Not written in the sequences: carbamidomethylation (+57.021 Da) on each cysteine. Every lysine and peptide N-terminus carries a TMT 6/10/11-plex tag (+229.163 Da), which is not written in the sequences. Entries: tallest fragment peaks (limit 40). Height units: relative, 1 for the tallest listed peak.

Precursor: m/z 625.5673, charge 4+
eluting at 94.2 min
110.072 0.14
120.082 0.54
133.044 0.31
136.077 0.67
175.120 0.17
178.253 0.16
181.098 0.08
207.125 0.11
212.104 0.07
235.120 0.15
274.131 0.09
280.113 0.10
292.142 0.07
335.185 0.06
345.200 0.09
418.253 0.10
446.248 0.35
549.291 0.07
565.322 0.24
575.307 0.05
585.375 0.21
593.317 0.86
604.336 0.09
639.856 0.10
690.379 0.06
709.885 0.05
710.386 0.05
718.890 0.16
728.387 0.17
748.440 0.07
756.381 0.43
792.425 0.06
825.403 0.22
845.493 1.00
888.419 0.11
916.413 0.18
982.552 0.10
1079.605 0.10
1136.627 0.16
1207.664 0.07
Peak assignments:
y1 +R 175.120
y5 585.375
y6 +Y 748.440
y7 +P 845.493
y8 +H 982.552
y9 +P 1079.605
y10 +G 1136.627
y11 +A 1207.664
y11++ 604.336
y12++ +A 639.856
y13++ +T 690.379
y14++ +G 718.890
y15++ +F 792.425
b1 +D 345.200
b2 +T 446.248
b3 +F 593.317
b4 +Y 756.381
b5 +C 916.413
y14-H2O++ 709.885
b3-H2O 575.307
a2 418.253
a3 565.322
a4 728.387
a5 888.419
internal-PH-CO 207.125
internal-PH 235.120
internal-GPH 292.142
Imm-H 110.072
Imm-F 120.082
Imm-C(cam) 133.044
Imm-Y 136.077
y14-H2O++ isotope 710.386
ID: DTFYCFGTAAGPHPYPTIVR (high)
Mods: only the fixed ones | Theoretical neutral mass: 2498.2256 Da | Error: +5.8 ppm | Cleavages seen: 16 of 19 | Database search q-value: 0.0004 | Measured neutral mass: 2498.240 Da

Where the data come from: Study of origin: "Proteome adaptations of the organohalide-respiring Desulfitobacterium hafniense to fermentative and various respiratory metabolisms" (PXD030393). The sample was obtained from Desulfitobacterium hafniense DCB-2. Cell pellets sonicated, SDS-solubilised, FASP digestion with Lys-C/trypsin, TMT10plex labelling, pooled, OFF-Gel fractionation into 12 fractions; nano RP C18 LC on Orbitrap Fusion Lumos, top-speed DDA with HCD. The sample: strain: DCB-2; material: cells; extract: OFF-Gel peptide fraction; fraction: 09. Peptides were produced with trypsin as the protease. Instrument and fragmentation method: Orbitrap Fusion Lumos, HCD.